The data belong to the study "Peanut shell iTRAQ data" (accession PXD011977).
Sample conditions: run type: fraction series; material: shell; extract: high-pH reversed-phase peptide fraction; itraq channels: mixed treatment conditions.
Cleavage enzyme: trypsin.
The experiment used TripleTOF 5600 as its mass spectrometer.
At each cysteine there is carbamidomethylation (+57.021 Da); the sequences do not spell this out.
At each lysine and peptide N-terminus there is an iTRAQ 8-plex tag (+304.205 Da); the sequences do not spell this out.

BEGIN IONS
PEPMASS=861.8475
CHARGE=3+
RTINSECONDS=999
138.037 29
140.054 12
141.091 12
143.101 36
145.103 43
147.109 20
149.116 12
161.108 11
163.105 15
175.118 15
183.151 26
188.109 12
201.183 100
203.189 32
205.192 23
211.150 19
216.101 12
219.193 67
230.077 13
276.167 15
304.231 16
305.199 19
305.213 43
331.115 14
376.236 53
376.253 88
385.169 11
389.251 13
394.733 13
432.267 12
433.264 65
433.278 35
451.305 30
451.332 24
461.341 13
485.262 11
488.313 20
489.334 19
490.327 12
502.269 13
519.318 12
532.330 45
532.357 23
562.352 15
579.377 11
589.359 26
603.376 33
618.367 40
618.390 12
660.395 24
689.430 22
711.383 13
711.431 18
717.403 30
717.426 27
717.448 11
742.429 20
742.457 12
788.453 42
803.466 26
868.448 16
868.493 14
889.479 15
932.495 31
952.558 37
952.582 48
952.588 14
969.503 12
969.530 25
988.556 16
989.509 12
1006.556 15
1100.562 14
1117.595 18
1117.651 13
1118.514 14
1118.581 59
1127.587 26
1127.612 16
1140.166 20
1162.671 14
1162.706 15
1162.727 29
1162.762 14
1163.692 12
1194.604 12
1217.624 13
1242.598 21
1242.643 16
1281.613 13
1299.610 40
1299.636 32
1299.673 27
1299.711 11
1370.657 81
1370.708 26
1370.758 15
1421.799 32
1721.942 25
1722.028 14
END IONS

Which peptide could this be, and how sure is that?
AIEANEGKPLPLYQK
Reliability: firm
Competing matches: nothing close

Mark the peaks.
| m/z | ion |
|---|---|
| 579.377 | y2 |
| 742.429 | y3 |
| 952.582 | y5 |
| 1162.706 | y7 |
| 376.253 | b1 |
| 489.334 | b2 |
| 618.367 | b3 |
| 803.466 | b5 |
| 932.495 | b6 |
| 989.509 | b7 |
| 1421.799 | b8 |
| 562.352 | y2-NH3 |
| 461.341 | a2 |
| 305.213 | intact tag |